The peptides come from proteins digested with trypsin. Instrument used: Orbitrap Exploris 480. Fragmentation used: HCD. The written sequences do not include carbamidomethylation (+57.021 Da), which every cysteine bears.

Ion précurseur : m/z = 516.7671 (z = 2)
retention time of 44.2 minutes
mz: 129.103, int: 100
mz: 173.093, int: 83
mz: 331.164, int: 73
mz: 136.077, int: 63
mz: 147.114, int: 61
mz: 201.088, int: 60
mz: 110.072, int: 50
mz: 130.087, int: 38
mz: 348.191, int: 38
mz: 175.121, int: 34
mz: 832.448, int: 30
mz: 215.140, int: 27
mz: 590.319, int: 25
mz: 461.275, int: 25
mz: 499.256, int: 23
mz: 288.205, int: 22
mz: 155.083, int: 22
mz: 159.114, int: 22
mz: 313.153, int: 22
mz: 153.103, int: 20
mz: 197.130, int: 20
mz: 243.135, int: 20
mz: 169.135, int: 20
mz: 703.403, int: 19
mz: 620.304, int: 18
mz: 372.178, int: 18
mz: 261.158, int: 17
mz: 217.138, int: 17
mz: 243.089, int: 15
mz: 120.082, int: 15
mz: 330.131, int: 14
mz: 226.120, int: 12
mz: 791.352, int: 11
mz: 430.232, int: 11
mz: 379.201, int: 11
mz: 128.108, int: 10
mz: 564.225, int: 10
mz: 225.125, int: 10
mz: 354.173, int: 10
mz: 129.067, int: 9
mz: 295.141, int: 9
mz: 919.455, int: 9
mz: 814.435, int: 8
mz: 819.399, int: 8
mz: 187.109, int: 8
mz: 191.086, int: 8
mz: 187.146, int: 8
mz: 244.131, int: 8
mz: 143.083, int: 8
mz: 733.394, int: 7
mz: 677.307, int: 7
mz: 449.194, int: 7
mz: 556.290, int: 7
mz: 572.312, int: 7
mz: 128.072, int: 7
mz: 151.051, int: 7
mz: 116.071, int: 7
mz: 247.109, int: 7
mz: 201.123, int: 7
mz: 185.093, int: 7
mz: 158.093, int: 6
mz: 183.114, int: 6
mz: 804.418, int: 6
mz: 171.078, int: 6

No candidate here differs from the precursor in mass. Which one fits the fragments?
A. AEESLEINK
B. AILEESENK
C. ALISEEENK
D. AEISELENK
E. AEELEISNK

Answer: E
The b and y ion matches total 6 for A, 3 for B, 2 for C, 4 for D and 9 for E.

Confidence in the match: high, 99%
Ions assigned: {"y1-H2O": 129.103, "y1-NH3": 130.087, "y1": 147.114, "a2": 173.093, "b2": 201.088, "y2-NH3": 244.131, "y2": 261.158, "b3": 330.131, "y3-NH3": 331.164, "y3": 348.191, "internal EEL": 372.178, "y4": 461.275, "y5-H2O": 572.312, "y5": 590.319, "y6": 703.403, "y7-H2O": 814.435, "y7": 832.448}